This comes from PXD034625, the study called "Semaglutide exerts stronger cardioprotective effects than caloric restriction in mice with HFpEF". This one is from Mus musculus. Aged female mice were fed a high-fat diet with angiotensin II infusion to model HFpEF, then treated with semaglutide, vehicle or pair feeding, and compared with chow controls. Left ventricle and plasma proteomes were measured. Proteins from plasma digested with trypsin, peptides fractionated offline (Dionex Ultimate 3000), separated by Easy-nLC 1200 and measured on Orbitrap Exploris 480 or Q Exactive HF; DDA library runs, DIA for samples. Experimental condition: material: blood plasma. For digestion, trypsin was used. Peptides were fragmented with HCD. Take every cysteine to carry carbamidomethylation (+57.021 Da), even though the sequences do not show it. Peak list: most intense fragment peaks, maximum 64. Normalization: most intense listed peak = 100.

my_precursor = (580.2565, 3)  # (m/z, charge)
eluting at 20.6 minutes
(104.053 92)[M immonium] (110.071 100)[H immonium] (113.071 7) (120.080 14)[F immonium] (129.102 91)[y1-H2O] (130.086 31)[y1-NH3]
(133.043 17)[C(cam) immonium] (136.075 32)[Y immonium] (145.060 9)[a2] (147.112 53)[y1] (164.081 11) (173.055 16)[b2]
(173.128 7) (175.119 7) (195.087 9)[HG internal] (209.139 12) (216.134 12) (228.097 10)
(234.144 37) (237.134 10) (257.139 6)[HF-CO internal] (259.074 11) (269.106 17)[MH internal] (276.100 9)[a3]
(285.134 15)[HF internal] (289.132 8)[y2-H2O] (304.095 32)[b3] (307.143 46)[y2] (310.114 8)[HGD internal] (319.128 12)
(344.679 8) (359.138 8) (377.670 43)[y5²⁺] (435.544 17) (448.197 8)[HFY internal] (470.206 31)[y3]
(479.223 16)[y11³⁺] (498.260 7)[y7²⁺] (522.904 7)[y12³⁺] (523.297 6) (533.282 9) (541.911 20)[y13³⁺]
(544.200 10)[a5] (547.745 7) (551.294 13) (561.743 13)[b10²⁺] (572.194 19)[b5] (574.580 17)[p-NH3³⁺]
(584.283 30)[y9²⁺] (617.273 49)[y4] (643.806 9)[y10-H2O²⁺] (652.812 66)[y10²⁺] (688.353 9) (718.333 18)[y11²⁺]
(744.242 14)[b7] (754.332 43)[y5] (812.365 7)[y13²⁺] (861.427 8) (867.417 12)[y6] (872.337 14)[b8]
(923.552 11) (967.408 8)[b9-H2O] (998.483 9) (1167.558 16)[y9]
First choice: N[Deamidated]GMMHGDKIHFYCK
Confidence: 99%
PTMs: deamidation on N1
Formula: C75H111N21O21S3
Monoisotopic mass: 1737.7426 Da
Precursor mass error: +2.9 ppm
Explained intensity: 82%
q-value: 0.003
Order taken from the database: G6-D7